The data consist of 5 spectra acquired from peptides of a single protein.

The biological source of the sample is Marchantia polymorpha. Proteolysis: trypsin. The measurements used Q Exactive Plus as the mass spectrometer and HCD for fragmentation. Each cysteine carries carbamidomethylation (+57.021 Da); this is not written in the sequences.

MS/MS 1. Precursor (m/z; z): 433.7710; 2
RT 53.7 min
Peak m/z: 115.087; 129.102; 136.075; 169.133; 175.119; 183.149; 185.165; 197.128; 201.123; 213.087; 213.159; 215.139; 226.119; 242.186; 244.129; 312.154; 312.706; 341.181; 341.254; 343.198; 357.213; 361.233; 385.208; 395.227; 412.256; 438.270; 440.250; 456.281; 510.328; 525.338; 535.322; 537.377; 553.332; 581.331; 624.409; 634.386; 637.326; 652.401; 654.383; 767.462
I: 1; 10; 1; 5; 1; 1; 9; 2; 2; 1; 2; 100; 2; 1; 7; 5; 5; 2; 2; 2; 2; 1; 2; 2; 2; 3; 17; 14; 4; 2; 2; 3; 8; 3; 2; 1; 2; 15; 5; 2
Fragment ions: 215.14 y2, 654.38 y6, 767.46 y7, 213.16 b2, 341.25 b3, 456.28 b4, 553.33 b5, 652.40 b6, 197.13 y2-18, 438.27 b4-18, 535.32 b5-18, 634.39 b6-18, 185.17 a2, 525.34 a5, 624.41 a6, 213.09 int. DP, 242.19 int. LK, 244.13 int. KD, 312.15 int. DPV, 341.18 int. KDP, 357.21 int. LKD, 440.25 int. KDPV
Top candidate: VLKDPVPV
Probability correct: 99%

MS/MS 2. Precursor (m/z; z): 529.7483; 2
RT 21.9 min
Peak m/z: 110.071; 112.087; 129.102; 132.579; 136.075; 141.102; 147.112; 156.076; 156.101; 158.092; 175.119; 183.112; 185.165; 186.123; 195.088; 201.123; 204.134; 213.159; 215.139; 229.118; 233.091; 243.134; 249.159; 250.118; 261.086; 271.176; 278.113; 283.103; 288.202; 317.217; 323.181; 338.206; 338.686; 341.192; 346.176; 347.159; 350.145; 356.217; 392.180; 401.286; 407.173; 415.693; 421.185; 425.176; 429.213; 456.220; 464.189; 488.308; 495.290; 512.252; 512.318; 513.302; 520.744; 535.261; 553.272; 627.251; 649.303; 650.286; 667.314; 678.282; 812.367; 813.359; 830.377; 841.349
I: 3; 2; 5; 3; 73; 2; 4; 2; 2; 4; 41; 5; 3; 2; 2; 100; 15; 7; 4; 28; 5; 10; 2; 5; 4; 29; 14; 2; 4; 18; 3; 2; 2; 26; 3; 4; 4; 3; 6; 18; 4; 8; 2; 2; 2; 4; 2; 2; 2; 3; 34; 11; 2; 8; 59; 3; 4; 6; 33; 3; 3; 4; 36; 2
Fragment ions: 147.11 y1, 204.13 y2, 341.19 y3, 456.22 y4, 553.27 y5, 667.31 y6, 830.38 y7, 415.69 y7^2+, 229.12 b2, 392.18 b3, 129.10 y1-18, 186.12 y2-18, 323.18 y3-18, 535.26 y5-18, 649.30 y6-18, 650.29 y6-17, 812.37 y7-18, 201.12 a2, 520.74 p-18^2+, 195.09 int. HG, 250.12 int. YN-28, 278.11 int. YN, 350.15 int. PDH, 464.19 int. NPDH, 110.07 imm. H, 136.08 imm. Y
Top candidate: DLYNPDHGK
Probability correct: 99%

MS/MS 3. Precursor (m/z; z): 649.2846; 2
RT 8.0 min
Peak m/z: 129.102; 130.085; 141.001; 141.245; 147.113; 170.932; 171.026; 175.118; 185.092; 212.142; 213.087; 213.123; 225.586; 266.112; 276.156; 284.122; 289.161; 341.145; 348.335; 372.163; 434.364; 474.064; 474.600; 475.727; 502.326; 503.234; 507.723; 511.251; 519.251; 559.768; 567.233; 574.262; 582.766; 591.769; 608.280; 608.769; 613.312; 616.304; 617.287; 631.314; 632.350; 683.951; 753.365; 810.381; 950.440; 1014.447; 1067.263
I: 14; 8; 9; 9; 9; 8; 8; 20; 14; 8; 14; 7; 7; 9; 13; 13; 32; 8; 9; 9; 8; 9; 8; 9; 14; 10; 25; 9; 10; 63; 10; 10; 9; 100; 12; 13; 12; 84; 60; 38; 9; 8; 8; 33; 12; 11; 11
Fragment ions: 175.12 y1, 289.16 y2, 519.25 y4, 616.30 y5, 753.37 y6, 810.38 y7, 1014.45 y9, 507.72 y9^2+, 591.77 y11^2+, 213.09 b2, 284.12 b3, 341.15 b4, 950.44 y9-64, 475.73 y9-64^2+, 559.77 y11-64^2+, 582.77 y11-18^2+, 266.11 b3-18, 185.09 a2, 617.29 p-64^2+, 567.23 int. PAGM[Oxidation]GH
Top candidate: DPAGM[Oxidation]GHPTENR
Probability correct: 99%

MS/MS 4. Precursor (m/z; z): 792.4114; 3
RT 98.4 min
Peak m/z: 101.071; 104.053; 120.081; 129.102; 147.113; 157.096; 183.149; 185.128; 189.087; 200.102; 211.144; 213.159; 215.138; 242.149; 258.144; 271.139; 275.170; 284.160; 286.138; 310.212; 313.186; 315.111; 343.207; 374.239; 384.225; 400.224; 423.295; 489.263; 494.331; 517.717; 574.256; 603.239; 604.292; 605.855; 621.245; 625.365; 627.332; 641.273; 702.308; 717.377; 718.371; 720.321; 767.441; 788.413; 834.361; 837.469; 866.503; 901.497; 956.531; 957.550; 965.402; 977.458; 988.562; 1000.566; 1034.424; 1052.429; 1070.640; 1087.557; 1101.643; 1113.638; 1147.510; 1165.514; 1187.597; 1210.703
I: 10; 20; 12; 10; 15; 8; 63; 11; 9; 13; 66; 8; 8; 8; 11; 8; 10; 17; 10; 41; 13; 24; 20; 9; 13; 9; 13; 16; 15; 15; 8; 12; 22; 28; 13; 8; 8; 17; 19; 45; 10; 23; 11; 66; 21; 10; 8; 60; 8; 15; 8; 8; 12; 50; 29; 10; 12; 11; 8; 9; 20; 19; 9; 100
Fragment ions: 147.11 y1, 275.17 y2, 374.24 y3, 489.26 y4, 604.29 y5, 717.38 y6, 788.41 y7, 901.50 y8, 1000.57 y9, 1113.64 y10, 1210.70 y11, 605.86 y11^2+, 621.25 b6, 720.32 b7, 834.36 b8, 965.40 b9, 1052.43 b10, 1165.51 b11, 129.10 y1-18, 258.14 y2-17, 603.24 b6-18, 702.31 b7-18, 1034.42 b10-18, 1147.51 b11-18, 183.15 int. IP-28, 185.13 int. LA, 211.14 int. IP, 213.16 int. LV, 215.14 int. TL, 310.21 int. PIV, 423.30 int. IPIV, 494.33 int. PIVLA, 101.07 imm. Q, 104.05 imm. M
Top candidate: SM[Oxidation]DGTLVNMSIPIVLAIDDVQK
Probability correct: 99%

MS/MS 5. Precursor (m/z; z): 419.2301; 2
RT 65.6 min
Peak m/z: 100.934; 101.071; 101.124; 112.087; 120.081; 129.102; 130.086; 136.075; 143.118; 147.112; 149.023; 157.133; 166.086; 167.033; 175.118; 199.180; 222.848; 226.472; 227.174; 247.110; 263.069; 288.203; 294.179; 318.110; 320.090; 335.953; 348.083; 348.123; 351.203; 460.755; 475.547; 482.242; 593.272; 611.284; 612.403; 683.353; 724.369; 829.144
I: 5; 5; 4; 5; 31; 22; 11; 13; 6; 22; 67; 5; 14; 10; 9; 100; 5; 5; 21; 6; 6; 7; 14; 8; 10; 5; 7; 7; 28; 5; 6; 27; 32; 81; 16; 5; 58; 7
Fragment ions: 147.11 y1, 294.18 y2, 351.20 y3, 482.24 y4, 611.28 y5, 724.37 y6, 227.17 b2, 129.10 y1-18, 130.09 y1-17, 593.27 y5-18, 199.18 a2, 318.11 int. EMG, 120.08 imm. F
Top candidate: LLEMGFK
Probability correct: 99%

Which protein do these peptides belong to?
sulfate adenylyltransferase (AXG93_2767s1070, A0A176VUX1).

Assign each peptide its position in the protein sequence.
SMDGTLVNMSIPIVLAIDDVQK (158-179), LLEMGFK (304-310), DPAGMGHPTENR (388-399), DLYNPDHGK (400-408), VLKDPVPV (505-512).

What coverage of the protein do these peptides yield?
Covered: 58 of 512 residues = 11%.